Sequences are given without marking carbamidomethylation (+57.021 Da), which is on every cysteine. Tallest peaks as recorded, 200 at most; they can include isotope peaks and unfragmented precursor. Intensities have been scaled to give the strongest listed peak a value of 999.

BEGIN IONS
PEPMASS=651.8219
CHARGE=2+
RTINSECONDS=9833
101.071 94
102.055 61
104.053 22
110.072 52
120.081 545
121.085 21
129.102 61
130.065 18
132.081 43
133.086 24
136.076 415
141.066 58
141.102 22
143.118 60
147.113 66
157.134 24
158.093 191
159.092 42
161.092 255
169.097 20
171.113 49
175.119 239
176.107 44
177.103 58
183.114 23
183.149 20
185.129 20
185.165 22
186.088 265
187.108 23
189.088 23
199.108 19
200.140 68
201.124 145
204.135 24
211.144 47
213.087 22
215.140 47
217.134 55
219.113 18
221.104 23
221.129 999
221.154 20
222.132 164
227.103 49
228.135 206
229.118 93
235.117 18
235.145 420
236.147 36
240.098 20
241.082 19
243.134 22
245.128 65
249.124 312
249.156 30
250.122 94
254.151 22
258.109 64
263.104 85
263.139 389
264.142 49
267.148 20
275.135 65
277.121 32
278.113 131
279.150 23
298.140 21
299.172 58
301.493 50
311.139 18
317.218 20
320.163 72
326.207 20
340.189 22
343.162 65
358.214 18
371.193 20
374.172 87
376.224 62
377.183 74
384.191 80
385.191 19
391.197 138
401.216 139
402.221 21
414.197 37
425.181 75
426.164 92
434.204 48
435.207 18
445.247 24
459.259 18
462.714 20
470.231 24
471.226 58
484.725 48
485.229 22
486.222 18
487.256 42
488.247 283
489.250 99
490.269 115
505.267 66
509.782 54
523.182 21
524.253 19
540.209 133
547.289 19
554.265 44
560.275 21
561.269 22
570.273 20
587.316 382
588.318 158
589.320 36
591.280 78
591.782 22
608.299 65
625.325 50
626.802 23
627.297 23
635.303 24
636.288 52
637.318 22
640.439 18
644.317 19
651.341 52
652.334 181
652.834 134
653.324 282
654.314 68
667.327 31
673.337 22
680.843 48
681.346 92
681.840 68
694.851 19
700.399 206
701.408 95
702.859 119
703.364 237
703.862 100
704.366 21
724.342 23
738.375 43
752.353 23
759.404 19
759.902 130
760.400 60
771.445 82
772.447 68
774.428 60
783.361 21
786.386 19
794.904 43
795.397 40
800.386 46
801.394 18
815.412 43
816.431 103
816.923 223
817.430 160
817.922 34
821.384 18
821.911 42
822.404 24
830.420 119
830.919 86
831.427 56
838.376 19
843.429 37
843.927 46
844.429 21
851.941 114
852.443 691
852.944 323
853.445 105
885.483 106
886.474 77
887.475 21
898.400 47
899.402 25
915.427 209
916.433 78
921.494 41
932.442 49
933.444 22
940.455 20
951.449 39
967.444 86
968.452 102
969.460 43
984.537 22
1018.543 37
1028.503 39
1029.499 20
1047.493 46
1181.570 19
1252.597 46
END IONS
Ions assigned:
161.092	y(2) +AA
275.135	y(3) +N
263.139	b(2) +VY
376.224	b(3) +I
490.269	b(4) +N
915.427	b(7) +YFD
1028.503	b(8) +I
258.109	y(3)-NH3
371.193	y(4)-NH3
486.222	y(5)-NH3
245.128	b(2)-H2O
358.214	b(3)-H2O
898.400	b(7)-NH3
235.145	a(2)
299.172	int(INA)
343.162	int(DIN)
391.197	int(YIN)
414.197	int(DINA)
425.181	int(NYF)
426.164	int(YFD)
540.209	int(NYFD)
554.265	int(YINY)
120.081	immonium F
136.076	immonium Y
121.085	immonium F isotope
236.147	a(2) isotope
264.142	b(2) isotope
899.402	b(7)-NH3 isotope
916.433	b(7) isotope
1029.499	b(8) isotope
Top candidate: VYINYFDINAA
ID confidence: 0.90
PTMs: none
Mass error: +0.0 ppm
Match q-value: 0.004
Cleavage: one end was not made by the enzyme
Order taken from the database: V1-Y2, Y5-D7

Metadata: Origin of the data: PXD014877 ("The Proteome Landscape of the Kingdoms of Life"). Protease for the digest: trypsin. Note that the data were acquired on Q Exactive with HCD fragmentation.